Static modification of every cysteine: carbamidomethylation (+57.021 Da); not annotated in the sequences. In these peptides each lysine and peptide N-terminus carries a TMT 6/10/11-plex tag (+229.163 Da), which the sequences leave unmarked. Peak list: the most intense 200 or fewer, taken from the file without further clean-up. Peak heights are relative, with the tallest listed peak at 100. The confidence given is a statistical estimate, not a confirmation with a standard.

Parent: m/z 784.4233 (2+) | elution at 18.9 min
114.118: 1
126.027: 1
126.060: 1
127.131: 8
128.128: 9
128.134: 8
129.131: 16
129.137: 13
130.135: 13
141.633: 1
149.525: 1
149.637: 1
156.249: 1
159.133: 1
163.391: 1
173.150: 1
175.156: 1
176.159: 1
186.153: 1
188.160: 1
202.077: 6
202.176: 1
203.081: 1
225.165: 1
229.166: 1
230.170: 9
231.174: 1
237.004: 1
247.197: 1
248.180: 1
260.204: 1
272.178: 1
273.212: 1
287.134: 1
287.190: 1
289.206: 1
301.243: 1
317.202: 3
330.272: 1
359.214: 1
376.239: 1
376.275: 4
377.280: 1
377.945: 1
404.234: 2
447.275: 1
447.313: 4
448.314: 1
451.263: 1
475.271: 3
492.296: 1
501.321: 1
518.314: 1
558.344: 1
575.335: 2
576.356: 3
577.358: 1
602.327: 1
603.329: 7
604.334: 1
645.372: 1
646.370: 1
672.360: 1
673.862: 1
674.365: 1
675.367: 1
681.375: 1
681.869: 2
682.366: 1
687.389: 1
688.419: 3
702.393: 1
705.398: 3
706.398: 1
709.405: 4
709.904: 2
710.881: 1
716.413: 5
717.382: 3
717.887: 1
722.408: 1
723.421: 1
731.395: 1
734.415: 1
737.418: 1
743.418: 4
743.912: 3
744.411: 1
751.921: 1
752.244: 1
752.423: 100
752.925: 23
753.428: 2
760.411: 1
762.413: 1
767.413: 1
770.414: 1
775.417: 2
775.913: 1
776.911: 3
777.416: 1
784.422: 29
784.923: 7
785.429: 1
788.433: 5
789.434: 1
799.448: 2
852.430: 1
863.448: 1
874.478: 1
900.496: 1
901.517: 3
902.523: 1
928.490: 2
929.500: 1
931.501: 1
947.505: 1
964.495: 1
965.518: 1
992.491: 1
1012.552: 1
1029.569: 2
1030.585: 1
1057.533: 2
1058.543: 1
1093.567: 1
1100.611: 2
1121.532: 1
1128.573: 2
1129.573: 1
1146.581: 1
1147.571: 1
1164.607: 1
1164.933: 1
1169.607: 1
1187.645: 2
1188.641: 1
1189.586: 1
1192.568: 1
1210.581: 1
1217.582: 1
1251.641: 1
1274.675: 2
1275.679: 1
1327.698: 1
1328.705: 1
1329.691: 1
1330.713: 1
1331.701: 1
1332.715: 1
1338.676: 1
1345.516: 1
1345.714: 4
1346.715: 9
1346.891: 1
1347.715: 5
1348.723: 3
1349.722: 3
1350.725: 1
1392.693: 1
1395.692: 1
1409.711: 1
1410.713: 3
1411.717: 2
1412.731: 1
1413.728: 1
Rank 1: SSAQLM[Oxidation]EEAK, probability 99%
Modified residues: oxidation on M6
Chemical formula: C60[13C]8H116N14[15N]2O23S
Monoisotopic mass: 1566.8329 Da
Precursor error: -0.5 ppm
Backbone bonds with an ion: 9 of 9
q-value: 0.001
From protein: Aspartate--tRNA ligase (aspS, A0AAD0YWH6)
Protein positions: 55-64
Residues whose order the peaks leave open: none
Identified fragments:
752.423: precursor-CH4SO²⁺
784.422: precursor²⁺
752.925: precursor-CH4SO²⁺+i
129.131: reporter
130.135: reporter
129.137: reporter
128.128: reporter
230.170: tag ion
127.131: reporter
128.134: reporter
784.923: precursor²⁺+i
603.329: b4
788.433: y5-CH4SO
716.413: b5
447.313: y2
376.275: y1
475.271: b3
901.517: y6-CH4SO
317.202: b1
705.398: y4
688.419: a5
576.356: y3
1057.533: b8-CH4SO
1187.645: y9-CH4SO
404.234: b2
775.417: precursor-H2O²⁺
575.335: a4
928.490: b7-CH4SO
753.428: precursor-CH4SO²⁺+2i
1128.573: b9-CH4SO
799.448: b6-CH4SO
1100.611: y8-CH4SO
376.239: a2
447.275: a3
289.206: a1
775.913: precursor-H2O²⁺+i
1121.532: b8
852.430: y5
785.429: precursor²⁺+2i
687.389: y4-H2O
604.334: b4+i
965.518: y6
1192.568: b9
863.448: b6
1251.641: y9
1188.641: y9-CH4SO+i
992.491: b7
1058.543: b8-CH4SO+i
789.434: y5-CH4SO+i
902.523: y6-CH4SO+i
1093.567: y7
1129.573: b9-CH4SO+i
448.314: y2+i
706.398: y4+i
929.500: b7-CH4SO+i
1164.607: y8
577.358: y3+i
377.280: y1+i
231.174: tag ion+i
558.344: y3-H2O
964.495: a7
947.505: y6-H2O

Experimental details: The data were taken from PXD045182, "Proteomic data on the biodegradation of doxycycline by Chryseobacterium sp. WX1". Sampled organism(s): Chryseobacterium sp. P567. Sample conditions: strain: WX1; material: cells; time: 24 h; medium: doxycycline degradation medium. Peptides were generated by digestion with trypsin. The fragmentation method was HCD, and the measurements were made on Orbitrap Exploris 480.